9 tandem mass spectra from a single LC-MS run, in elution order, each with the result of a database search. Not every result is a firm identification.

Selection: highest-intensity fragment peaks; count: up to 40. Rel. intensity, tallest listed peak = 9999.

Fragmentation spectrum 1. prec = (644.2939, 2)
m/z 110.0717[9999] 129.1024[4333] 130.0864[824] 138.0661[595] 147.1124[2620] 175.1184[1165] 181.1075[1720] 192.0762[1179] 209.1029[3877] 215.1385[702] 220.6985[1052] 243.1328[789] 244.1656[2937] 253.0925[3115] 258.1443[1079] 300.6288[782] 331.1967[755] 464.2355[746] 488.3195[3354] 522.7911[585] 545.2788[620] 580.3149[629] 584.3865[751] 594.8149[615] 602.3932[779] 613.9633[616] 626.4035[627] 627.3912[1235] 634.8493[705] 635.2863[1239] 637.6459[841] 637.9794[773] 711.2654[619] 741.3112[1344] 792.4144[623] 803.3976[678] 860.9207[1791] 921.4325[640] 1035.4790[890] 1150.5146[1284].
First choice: HDNETNLSTEK - 99%
Matched intensity: 46%
Backbone bonds with an ion: 6 of 10
Order not shown by the fragments: N3-E4, T5-N6, S8-E10
Ions assigned: 110.0717 immonium H, 129.1024 y1-H2O, 253.0925 b2, 147.1124 y1, 1150.5146 y10, 635.2863 parent-H2O++, 258.1443 y2-H2O, 1035.4790 y9, 130.0864 y1-NH3, 464.2355 y4, 792.4144 y7, 711.2654 b6

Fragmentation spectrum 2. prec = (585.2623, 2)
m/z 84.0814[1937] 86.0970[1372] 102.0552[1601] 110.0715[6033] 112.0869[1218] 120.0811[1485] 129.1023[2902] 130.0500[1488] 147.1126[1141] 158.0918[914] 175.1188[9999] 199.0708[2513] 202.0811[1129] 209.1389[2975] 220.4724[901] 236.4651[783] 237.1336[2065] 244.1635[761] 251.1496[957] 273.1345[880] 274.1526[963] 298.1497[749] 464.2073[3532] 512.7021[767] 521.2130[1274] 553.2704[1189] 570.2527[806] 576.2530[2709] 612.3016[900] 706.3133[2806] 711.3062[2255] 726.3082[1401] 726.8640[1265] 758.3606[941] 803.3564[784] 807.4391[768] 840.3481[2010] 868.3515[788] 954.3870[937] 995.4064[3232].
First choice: [Acetyl]-SSARFDSSDR - 90%
Matched intensity: 45%
Backbone bonds with an ion: 4 of 9
Order not shown by the fragments: S2-R4, F5-D6, S7-D9
Ions assigned: 175.1188 y1, 464.2073 y4, 995.4064 b9, 706.3133 b6, 576.2530 parent-H2O++, 199.0708 b2-H2O, 102.0552 a1, 130.0500 b1, 120.0811 immonium F, 726.3082 y6, 112.0869 immonium R-NH3, 158.0918 y1-NH3

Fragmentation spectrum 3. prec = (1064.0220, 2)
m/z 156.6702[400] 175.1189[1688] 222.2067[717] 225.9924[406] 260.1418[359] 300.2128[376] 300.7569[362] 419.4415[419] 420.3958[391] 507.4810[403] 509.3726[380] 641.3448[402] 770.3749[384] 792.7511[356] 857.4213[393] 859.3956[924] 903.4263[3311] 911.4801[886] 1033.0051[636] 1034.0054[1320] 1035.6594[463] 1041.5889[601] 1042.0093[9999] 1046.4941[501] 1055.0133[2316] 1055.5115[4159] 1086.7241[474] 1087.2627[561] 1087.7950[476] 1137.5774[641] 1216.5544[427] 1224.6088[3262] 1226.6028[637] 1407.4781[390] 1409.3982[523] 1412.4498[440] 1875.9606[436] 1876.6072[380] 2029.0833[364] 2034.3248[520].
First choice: TPTNARFDSPESHVGVAWR - 90%
Matched intensity: 42%
Backbone bonds with an ion: 6 of 18
Order not shown by the fragments: T1-N4, A5-R6, F7-D8, P10-E11, S12-W18
Ions assigned: 1055.5115 parent-NH3++, 903.4263 b8, 1224.6088 y11, 1055.0133 parent-H2O++, 175.1189 y1, 911.4801 y8, 1137.5774 y10, 1216.5544 b11, 641.3448 b6, 857.4213 y15++

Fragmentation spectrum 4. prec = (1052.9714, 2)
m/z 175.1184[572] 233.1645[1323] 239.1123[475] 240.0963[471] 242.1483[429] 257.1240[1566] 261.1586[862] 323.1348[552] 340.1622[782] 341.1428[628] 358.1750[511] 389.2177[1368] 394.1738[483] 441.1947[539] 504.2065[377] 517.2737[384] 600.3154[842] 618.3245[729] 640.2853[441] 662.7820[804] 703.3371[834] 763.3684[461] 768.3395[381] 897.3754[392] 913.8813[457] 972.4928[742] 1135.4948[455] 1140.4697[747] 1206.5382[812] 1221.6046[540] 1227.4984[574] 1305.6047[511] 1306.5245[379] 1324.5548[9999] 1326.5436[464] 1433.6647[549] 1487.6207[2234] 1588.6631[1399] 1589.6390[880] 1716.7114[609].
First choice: FIQQTYPSGGEEQAQYCR - 99%
Matched intensity: 72%
Backbone bonds with an ion: 12 of 17
Order not shown by the fragments: F1-I2, G9-E11, A14-Q15, Y16-C17
Ions assigned: 1324.5548 y12, 1487.6207 y13, 257.1240 int(QQ), 1588.6631 y14, 389.2177 b3, 233.1645 a2, 261.1586 b2, 600.3154 b5-H2O, 662.7820 y12++, 1140.4697 y10, 618.3245 b5, 1716.7114 y15, 1227.4984 y11, 175.1184 y1, 441.1947 y3, 763.3684 b6-H2O, 913.8813 y16-H2O++, 640.2853 y5, 242.1483 int(IQ), 897.3754 y7, 517.2737 b4, 768.3395 y6

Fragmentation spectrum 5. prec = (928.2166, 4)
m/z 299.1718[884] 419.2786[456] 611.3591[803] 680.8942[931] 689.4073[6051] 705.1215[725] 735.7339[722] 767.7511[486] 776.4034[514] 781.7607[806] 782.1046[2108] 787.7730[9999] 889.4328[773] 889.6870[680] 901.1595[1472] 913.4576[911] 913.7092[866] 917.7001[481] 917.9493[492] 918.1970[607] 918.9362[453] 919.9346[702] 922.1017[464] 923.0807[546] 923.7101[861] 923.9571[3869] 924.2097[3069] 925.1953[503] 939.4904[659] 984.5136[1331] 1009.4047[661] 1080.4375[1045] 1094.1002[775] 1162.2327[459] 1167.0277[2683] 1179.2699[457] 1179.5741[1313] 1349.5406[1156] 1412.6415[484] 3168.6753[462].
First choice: VQAWYMDDAPGDPRQPHRPDPGRPVGLEQLRR - 60%
Ions assigned: 787.7730 y20+++, 689.4073 y12++, 923.9571 parent-NH3++++, 924.2097 parent-NH3++++ 13C, 1167.0277 b20++, 901.1595 y24+++, 1349.5406 b12, 1080.4375 b9, 680.8942 y12-NH3++, 299.1718 b3, 923.7101 parent-H2O++++, 1009.4047 b8, 939.4904 y25+++, 1179.2699 b31+++

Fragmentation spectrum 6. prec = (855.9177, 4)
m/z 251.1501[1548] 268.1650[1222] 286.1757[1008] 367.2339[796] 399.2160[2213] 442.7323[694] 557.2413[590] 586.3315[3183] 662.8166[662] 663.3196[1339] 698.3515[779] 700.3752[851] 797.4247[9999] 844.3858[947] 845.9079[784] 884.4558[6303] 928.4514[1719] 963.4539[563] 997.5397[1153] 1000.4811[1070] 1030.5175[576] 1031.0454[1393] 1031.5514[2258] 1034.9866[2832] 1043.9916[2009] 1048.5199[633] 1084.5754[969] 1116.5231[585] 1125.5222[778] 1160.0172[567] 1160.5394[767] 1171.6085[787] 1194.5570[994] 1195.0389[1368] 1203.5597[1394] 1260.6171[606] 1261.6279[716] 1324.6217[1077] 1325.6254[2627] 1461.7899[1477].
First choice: NSFAHSLSPTLEHSSLFSGSYSSLSPNPLNSR - 90%
Matched intensity: 65%
Backbone bonds with an ion: 12 of 31
Order not shown by the fragments: N1-H5, S6-S8, P9-F17, S18-G19, P28-R32
Ions assigned: 797.4247 y7, 884.4558 y8, 586.3315 y5, 1034.9866 b20-H2O++, 399.2160 y7++, 1043.9916 b20++, 928.4514 b17++, 1203.5597 b23-H2O++, 997.5397 y9, 1000.4811 b19++, 1084.5754 y10, 844.3858 b8, 700.3752 y6, 1171.6085 y11, 845.9079 b16-H2O++, 1125.5222 b21++, 1160.5394 b22-NH3++, 442.7323 y8++, 557.2413 b5, 1116.5231 b21-H2O++, 963.4539 b18-NH3++

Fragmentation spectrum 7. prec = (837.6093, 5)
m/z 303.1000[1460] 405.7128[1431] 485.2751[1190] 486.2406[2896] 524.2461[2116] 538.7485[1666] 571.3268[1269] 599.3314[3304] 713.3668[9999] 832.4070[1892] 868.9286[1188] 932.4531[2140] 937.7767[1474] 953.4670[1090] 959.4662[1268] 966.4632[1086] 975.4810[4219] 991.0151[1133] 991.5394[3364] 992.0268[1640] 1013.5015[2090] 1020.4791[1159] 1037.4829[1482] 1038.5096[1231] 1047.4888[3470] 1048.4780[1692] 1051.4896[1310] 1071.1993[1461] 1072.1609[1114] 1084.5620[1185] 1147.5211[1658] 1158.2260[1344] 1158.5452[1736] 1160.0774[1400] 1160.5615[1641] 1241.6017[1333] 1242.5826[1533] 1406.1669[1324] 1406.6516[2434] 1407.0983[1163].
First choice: RNGTGINPYCALIEEAYGLDKIEFLQSHENQEIYQK - 90%
Matched intensity: 51%
Backbone bonds with an ion: 14 of 35
Order not shown by the fragments: R1-G5, E14-A16, G18-K21, I22-E23, F24-H28, E29-K36
Ions assigned: 713.3668 b7, 975.4810 y24+++, 599.3314 b6, 486.2406 b5, 832.4070 y13++, 538.7485 b10++, 1147.5211 b11, 1242.5826 b12-H2O, 937.7767 y23+++, 1071.1993 y27+++, 405.7128 b8++, 1160.0774 y19++, 1241.6017 y20++, 1406.1669 y23++, 1051.4896 y8, 571.3268 a6, 953.4670 y15++

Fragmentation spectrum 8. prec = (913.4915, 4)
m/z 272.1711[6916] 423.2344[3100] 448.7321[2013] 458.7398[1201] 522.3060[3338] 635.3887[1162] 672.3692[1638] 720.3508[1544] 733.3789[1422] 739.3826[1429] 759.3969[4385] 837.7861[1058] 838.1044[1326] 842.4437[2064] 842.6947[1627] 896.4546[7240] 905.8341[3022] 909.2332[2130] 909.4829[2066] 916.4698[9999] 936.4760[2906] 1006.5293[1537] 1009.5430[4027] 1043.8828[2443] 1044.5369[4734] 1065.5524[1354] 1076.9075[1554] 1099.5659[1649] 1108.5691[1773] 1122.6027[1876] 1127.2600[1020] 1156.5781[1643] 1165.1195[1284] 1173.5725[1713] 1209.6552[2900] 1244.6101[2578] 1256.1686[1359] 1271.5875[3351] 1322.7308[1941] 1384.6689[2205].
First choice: VSVHVIEGDHRTLLEGSGLESIISIIHSSLAEPR - 90%
Matched intensity: 63%
Backbone bonds with an ion: 13 of 33
Order not shown by the fragments: V1-V3, E7-D9, H10-S21, S24-I25, S29-E32, P33-R34
Ions assigned: 896.4546 y8, 272.1711 y2, 759.3969 y7, 1009.5430 y9, 522.3060 b5, 423.2344 b4, 905.8341 y25+++, 936.4760 b9, 1209.6552 y11, 1043.8828 y29+++, 909.2332 parent-NH3++++, 909.4829 parent-NH3++++ 13C, 448.7321 y8++, 1322.7308 y12, 1122.6027 y31+++, 1108.5691 b21++, 1099.5659 b21-H2O++, 1156.5781 b22-NH3++, 672.3692 y6, 1076.9075 y30+++, 739.3826 b21+++, 1256.1686 b24-H2O++, 1165.1195 b22++, 635.3887 b6, 1127.2600 b32+++

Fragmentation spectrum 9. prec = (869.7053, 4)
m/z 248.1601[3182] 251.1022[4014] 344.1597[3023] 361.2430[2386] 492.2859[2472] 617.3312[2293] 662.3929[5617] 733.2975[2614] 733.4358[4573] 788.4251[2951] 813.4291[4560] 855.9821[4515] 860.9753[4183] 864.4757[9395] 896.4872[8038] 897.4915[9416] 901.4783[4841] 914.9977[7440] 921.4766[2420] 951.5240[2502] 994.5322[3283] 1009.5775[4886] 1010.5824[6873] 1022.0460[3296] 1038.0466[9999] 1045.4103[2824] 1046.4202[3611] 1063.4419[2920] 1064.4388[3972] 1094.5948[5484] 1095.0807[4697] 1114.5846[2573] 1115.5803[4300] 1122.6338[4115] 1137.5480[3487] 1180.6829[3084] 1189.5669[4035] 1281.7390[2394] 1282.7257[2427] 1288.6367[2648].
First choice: LVEGLDQFTGEVISSVSELQSLKVEPSAEKEK - 60%
Ions assigned: 1038.0466 y19++, 1094.5948 y20++, 901.4783 y16++, 1189.5669 b11, 994.5322 y18++, 788.4251 y7, 1288.6367 b12
Likely also present: TVDGM[Oxidation]QQEGTPYTGILYAGIMLTK (3+, m/z 868.43): 248.1601 y2, 361.2430 y3, 492.2859 y4, 662.3929 y6, 896.4872 y8, 1009.5775 y9, 1063.4419 b10

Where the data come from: Species: Homo sapiens. Experimental condition: strain: HEK293; material: cell lysate; extract: GFP-Trap affinity pull-down. Digestion of the proteins employed trypsin. Data were collected with HCD fragmentation on Q Exactive HF-X.